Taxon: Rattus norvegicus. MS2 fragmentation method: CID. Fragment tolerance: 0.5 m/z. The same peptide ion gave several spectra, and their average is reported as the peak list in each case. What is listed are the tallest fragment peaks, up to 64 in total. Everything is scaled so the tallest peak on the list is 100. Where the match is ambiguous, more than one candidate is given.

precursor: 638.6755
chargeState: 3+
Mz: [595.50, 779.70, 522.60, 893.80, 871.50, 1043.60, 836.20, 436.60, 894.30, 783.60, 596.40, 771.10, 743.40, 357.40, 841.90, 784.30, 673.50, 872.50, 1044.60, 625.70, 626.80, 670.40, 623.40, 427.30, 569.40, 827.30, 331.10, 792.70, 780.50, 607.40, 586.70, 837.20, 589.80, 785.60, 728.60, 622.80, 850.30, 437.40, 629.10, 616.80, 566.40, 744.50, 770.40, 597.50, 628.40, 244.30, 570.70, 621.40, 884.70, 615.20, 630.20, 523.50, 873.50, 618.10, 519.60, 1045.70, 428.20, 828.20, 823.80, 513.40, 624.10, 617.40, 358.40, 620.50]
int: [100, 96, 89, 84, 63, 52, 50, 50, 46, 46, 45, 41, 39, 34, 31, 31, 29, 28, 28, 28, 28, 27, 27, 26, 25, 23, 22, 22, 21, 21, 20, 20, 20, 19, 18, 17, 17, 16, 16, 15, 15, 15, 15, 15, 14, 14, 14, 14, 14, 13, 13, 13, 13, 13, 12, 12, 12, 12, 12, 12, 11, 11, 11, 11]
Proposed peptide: KSDQHFKPYLTPDLPK - confident
Modified residues: none | Formula: C89H136N22O25 | Monoisotopic mass: 1913.0047 Da | Protein match: Ectonucleotide pyrophosphatase/phosphodiesterase family member 3 (Enpp3, P97675) | Position in protein: 431-446 | Organism: Rattus norvegicus
Assignments: y(2) (244.30); y(3) (357.40); y(3) 13C (358.40); b(7)(2+) (436.60); y(9)(2+) (522.60); b(9)(2+) (566.40); y(5) (569.40); y(10)(2+) (586.70); b(10)(2+) (622.80); y(6) (670.40); b(11)(2+) (673.50); y(12)(2+) (728.60); b(6) (743.40); b(6) 13C (744.50); b(13)-H2O(2+) (770.40); b(13)(2+) (779.70); y(7) (783.60); y(13)(2+) (792.70); b(14)(2+) (836.20); y(14)(2+) (850.30); b(7) (871.50); b(7) 13C (872.50); b(15)(2+) or y(15)-H2O(2+) (884.70); y(15)(2+) (893.80); y(9) (1043.60); y(9) 13C (1044.60)